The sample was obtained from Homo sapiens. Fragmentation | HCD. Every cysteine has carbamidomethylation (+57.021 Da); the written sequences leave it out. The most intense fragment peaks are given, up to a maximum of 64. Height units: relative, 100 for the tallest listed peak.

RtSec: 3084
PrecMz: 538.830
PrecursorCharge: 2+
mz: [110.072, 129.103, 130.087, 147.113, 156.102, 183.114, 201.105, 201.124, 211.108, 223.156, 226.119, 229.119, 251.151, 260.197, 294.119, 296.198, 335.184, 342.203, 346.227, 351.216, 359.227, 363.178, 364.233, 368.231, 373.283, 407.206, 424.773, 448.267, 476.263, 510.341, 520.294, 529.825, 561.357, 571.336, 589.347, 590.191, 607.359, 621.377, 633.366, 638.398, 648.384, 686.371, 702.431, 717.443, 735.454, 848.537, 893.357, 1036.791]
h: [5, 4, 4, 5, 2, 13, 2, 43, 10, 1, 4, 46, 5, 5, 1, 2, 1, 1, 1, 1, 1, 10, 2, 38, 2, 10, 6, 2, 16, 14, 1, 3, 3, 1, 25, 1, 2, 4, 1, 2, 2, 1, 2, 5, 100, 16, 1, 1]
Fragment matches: 110.072 Imm-H, 129.103 y1-H2O, 130.087 y1-NH3, 147.113 y1, 201.124 a2, 211.108 b2-H2O, 223.156 internal-HL-CO, 226.119 internal-PQ, 229.119 b2, 251.151 internal-HL, 260.197 y2, 342.203 b3, 363.178 internal-PQH, 364.233 internal-HLL, 368.231 y6++, 373.283 y3, 424.773 y7++, 476.263 internal-IPQH, 510.341 y4, 529.825 precursor-H2O++, 589.347 internal-PQHLL, 621.377 y5-NH3, 638.398 y5, 686.371 b6-H2O, 735.454 y6, 848.537 y7
Possible sequences:
* EVIPQHLLK: 99%
Modifications: none
Calculated mass: 1075.6390 Da
Share of listed intensity explained: 86%
Cleavages seen: 7 of 8
Taxon: Homo sapiens
Neutral mass: 1075.645 Da
Order not shown by the fragments: E1-V2